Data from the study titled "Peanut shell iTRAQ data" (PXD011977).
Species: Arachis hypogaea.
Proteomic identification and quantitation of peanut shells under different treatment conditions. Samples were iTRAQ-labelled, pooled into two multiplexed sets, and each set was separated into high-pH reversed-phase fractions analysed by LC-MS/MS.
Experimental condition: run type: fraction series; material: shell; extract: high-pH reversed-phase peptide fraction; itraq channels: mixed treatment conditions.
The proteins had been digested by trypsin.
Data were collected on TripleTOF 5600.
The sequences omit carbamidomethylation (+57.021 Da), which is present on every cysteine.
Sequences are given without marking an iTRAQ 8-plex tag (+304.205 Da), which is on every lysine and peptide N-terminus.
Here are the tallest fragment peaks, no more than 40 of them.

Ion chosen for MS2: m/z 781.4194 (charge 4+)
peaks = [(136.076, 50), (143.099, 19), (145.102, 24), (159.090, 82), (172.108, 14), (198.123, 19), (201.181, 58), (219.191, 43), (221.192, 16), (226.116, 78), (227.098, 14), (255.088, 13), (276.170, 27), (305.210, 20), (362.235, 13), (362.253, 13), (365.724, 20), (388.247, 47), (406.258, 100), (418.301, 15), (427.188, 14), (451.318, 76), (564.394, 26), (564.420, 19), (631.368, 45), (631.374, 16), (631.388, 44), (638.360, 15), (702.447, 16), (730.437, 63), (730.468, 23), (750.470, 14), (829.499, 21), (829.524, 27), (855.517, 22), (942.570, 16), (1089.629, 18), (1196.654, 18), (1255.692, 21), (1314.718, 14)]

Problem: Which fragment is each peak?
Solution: y1 +K = 451.318; y2 +L = 564.394; y4 +YQ = 855.517; y5 +S = 942.570; y6 +F = 1089.629; y8 +PQ = 1314.718; b1 +T = 406.258; b3 +PQ = 631.374; b4 +V = 730.437; b5 +V = 829.499; b9-H2O = 1255.692; int(PQ-CO) = 198.123; int(PQ) = 226.116; imm Y = 136.076; imm W = 159.090; intact tag = 305.210

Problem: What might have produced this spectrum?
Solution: TPQVVVDETWFSDPQFSYQLK 0.99

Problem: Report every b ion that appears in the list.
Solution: b1, b3, b4 and b5.

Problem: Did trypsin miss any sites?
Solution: The peptide contains none.